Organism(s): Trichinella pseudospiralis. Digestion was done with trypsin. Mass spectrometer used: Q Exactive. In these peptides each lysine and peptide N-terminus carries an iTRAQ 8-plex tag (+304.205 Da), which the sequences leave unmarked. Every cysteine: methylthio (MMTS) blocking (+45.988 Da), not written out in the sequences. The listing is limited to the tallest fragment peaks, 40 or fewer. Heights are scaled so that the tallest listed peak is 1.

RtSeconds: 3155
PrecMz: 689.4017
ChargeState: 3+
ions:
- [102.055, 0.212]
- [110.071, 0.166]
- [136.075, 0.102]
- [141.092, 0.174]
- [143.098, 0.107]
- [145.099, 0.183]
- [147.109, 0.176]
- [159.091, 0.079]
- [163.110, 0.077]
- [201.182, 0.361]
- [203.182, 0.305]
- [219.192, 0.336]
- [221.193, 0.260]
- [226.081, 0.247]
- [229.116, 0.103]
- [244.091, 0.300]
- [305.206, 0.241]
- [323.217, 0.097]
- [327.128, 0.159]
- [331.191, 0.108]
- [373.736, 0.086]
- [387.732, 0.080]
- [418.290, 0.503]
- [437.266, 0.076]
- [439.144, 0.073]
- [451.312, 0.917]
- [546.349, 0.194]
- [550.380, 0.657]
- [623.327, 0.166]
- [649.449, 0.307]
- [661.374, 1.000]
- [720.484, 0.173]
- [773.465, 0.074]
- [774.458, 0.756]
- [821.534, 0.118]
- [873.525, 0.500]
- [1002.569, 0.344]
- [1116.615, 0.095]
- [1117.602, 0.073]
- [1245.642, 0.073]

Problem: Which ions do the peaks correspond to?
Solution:
451.31: y1+ +K
550.38: y2+ +V
649.45: y3+ +V
720.48: y4+ +A
821.53: y5+ +T
418.29: b1+ +I
546.35: b2+ +Q
661.37: b3+ +D
774.46: b4+ +I
873.53: b5+ +V
1002.57: b6+ +E
1116.62: b7+ +N
1245.64: b8+ +E
229.12: int. DI
244.09: int. QD
102.06: imm E

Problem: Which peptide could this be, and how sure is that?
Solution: IQDIVENETAVVK
Confidence in the match: confident, 99%